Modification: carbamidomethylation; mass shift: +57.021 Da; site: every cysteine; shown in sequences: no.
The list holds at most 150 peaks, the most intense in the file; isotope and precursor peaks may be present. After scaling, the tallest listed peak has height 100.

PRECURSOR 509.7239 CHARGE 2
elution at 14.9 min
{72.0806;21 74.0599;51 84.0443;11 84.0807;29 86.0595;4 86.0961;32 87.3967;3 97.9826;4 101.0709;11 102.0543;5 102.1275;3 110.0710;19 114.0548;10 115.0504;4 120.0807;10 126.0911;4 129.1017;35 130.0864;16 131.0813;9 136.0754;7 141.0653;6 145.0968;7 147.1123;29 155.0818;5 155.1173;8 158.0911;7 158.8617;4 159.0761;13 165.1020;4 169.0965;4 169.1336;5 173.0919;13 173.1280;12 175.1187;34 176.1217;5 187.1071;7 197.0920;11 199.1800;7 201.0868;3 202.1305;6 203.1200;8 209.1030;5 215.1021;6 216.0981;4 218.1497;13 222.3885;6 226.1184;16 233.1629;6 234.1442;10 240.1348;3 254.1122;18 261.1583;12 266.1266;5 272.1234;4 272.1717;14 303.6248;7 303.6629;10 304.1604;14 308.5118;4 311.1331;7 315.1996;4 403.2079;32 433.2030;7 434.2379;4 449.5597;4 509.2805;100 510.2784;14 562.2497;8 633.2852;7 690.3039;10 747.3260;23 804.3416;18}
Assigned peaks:
- 175.12: y1
- 304.16: y2
- 433.20: y3
- 562.25: y4
- 633.29: y5
- 690.30: y6
- 747.33: y7
- 804.34: y8
- 114.05: b1
- 215.10: b2
- 272.12: b3
- 158.09: y1-NH3
- 197.09: b2-H2O
- 254.11: b3-H2O
- 311.13: b4-H2O
- 86.06: a1
- 187.11: a2
- 216.10: int TGG
- 74.06: T immonium
- 84.04: E-H2O immonium
- 102.05: E immonium
- 176.12: y1 isotope
Sequence: (ac)-ATGGGAEEER
Match probability: 99%
Also possible: none
Error: -3.0 ppm
Backbone bonds with an ion: 9 of 9
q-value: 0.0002
Protein: Zinc finger CCHC domain-containing protein 3 (ZCCHC3, Q9NUD5)
Residues: 2-11
Taxon: Homo sapiens
Residues the ladder does not order: none

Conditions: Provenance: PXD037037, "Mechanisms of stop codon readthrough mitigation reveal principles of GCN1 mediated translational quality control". The study's record names Caenorhabditis elegans and Homo sapiens. The protease here was trypsin. The spectra come from Q Exactive HF, and fragmentation was by HCD.